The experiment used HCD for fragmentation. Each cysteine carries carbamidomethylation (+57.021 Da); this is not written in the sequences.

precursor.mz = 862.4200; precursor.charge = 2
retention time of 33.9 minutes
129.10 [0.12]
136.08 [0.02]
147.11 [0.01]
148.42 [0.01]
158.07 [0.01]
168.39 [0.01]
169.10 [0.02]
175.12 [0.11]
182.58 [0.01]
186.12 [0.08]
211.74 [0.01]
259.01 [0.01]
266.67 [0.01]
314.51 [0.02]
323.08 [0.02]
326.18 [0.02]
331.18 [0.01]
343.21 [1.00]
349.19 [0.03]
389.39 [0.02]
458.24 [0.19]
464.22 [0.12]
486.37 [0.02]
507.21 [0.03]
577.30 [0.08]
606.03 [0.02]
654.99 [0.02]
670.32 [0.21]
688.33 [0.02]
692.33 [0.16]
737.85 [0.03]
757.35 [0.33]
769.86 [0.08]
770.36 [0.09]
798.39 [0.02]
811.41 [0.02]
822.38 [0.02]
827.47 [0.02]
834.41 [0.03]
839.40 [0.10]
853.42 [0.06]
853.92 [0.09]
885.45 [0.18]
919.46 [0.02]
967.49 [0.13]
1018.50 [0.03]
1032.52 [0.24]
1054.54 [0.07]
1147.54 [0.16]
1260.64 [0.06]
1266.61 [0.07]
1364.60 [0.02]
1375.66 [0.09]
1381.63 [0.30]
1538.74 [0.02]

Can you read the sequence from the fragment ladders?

In neutral form, the 2+ precursor at m/z 862.4200 has a mass of 1722.825 Da.

y ladder, starting at 19.018 for water plus a proton, read from the C-terminus:
y1 175.12: +156.10 = R
y3 343.21: +168.09 = perhaps A + P (order unknown)
y4 458.24: +115.03 = D
y6 670.32: +212.08 = perhaps D + P (order unknown)
y7 757.35: +87.03 = S
y8 885.45: +128.10 = K
y9 1032.52: +147.07 = F
y10 1147.54: +115.02 = D
y11 1260.64: +113.10 = L/I
y12 1375.66: +115.02 = D
The whole peptide (MH+) lies 348.17 above the last y ion, matching a gap that this step does not resolve

Start at 1.007 (a proton) and follow the b series from the N-terminus:
b2 186.12: +185.11 = perhaps G + K (order unknown)
b3 349.19: +163.07 = Y
b4 464.22: +115.03 = D
b5 577.30: +113.08 = L/I
b6 692.33: +115.03 = D
b7 839.40: +147.07 = F
b8 967.49: +128.09 = K
b? 1266.61: +299.12 = a gap that this step does not resolve
b? 1381.63: +115.02 = D
From the final b ion to the full peptide (MH+, water subtracted): 324.19 = a gap that this step does not resolve

That gives {185.11}YDLDFKS{212.08}D{168.09}R; these steps do not settle the rest. Read L as L or I.

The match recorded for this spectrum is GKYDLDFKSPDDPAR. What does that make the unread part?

185.11 = GK (calculated 185.116)
212.08 = PD (calculated 212.080)
168.09 = PA (calculated 168.090)
Total: 1722.821 Da calculated, 1722.825 Da from the precursor.

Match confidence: 0.99
Interpreted peaks:
imm(Y): 136.08
b2-NH3: 169.10
y1: 175.12
b2: 186.12
y3-NH3: 326.18
b3-H2O: 331.18
y3: 343.21
b3: 349.19
y4: 458.24
b4: 464.22
int. YDLD: 507.21
b5: 577.30
y6: 670.32
y12^2: 688.33
b6: 692.33
y7: 757.35
y13^2: 769.86
y13^2 M+1: 770.36
a7: 811.41
b7: 839.40
p-H2O^2: 853.42
p-NH3^2: 853.92
y8: 885.45
b8: 967.49
y9: 1032.52
y10: 1147.54
y11: 1260.64
b11: 1266.61
b12-NH3: 1364.60
y12: 1375.66
b12: 1381.63